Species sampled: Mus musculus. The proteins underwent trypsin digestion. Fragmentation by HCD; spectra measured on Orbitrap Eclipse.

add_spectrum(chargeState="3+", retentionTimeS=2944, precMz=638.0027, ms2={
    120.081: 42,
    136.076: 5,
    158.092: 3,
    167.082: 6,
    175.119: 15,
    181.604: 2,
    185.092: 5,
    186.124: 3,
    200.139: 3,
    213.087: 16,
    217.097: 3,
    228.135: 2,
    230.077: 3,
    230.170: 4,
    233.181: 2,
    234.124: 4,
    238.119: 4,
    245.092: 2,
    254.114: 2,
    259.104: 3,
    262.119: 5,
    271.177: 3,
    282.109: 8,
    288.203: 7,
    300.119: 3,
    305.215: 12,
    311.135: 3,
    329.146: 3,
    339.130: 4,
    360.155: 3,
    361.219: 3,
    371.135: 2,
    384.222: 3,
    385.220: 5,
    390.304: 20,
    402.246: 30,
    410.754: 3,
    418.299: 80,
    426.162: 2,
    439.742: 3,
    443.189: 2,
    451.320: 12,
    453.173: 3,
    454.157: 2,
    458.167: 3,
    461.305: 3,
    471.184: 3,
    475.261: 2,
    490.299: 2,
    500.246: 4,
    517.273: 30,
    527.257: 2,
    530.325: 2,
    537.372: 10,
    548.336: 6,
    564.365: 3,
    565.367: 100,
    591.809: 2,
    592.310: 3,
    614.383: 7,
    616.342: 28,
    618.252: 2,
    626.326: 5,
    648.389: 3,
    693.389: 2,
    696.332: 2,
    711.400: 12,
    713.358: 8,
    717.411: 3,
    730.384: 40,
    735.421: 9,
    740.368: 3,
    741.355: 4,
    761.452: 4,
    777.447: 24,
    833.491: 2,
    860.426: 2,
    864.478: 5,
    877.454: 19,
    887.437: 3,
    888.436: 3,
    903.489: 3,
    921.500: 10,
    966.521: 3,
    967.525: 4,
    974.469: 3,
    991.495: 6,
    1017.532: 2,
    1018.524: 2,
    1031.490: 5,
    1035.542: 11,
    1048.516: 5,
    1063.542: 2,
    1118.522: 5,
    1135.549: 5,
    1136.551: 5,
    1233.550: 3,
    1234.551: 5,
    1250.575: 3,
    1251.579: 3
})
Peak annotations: 120.08 imm F, 158.09 y1-17, 175.12 y1, 185.09 int PD-28, 200.14 int NI-28, 213.09 int PD, 228.14 int NI, 230.08 int DN, 234.12 int NF-28, 259.10 int SGN, 262.12 int NF, 271.18 y2-17, 282.11 int PDS-18, 288.20 y2, 300.12 int PDS, 305.22 tag ion, 329.15 int NVD, 360.16 int FPD, 385.22 y3-17, 390.30 a1, 402.25 y3, 418.30 b1, 443.19 int NVDN, 471.18 int PDSGN, 500.25 y4-17, 517.27 y4, 537.37 a2, 565.37 b2, 616.34 y5, 618.25 int PDSGNF, 713.36 y6-17, 730.38 y6, 777.45 b4, 860.43 y7-17, 864.48 b5, 877.45 y7, 903.49 b6-18, 921.50 b6, 974.47 y8-17, 991.50 y8, 1017.53 b7-18, 1018.52 b7-17, 1031.49 y9-17, 1035.54 b7, 1048.52 y9, 1118.52 y10-17, 1135.55 y10, 1136.55 y10 13C, 1233.55 y11-17, 1250.58 y11, 1251.58 y11 13C
Ranked matches:
  [TMTpro]-IFPDSGNFNVDNIR, 99%
Elemental formula: C79[13C]7H131N21[15N]2O26
Monoisotopic mass: 1910.9811 Da
Error: +2.7 ppm
Explained intensity: 78%
Backbone bonds with an ion: 13 of 13
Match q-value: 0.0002
Taxon: Mus musculus